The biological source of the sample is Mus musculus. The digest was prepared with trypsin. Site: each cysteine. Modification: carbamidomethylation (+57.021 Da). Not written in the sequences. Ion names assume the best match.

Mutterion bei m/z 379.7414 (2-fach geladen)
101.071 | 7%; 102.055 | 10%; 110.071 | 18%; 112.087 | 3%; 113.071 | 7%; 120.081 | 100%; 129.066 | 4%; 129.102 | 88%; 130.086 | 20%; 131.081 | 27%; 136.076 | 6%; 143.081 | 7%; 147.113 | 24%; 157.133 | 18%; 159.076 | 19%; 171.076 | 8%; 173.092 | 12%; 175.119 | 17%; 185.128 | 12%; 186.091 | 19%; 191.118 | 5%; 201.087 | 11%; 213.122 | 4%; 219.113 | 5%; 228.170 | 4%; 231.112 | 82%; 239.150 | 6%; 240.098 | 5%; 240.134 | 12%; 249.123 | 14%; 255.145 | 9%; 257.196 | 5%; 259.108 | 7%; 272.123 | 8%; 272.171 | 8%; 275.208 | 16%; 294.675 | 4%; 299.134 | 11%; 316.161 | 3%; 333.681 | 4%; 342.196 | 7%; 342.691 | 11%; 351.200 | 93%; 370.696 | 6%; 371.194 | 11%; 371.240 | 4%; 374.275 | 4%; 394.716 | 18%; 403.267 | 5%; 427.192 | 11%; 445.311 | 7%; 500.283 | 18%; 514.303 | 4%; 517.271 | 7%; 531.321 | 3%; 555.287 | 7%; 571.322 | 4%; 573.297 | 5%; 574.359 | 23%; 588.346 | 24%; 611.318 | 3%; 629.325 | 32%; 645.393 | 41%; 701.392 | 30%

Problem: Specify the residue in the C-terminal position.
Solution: K, that is, lysine.

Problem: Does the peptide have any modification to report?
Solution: Negative.

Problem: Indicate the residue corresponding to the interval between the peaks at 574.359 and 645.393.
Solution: Difference 71.034, in line with alanine (A) (residue mass 71.037).

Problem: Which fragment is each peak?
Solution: 102.055 = imm(E); 129.102 = y1-H2O; 130.086 = y1-NH3; 147.113 = y1; 157.133 = a2; 185.128 = b2; 257.196 = y2-H2O; 275.208 = y2; 374.275 = y3; 445.311 = y4; 574.359 = y5; 645.393 = y6

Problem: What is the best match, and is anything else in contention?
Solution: IAEAVKK
ID confidence: confident, 99%
Alternatives: none

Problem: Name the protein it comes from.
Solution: Alpha-1-antitrypsin 1-1 (Serpina1a, P07758), residues 187 to 193; it is shared, with other genes numbering 2.

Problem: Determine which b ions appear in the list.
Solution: b2.

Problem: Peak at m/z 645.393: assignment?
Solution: The peak at m/z 645.393 is assigned to y6, which represents the last 6 residues (AEAVKK), charge 1+.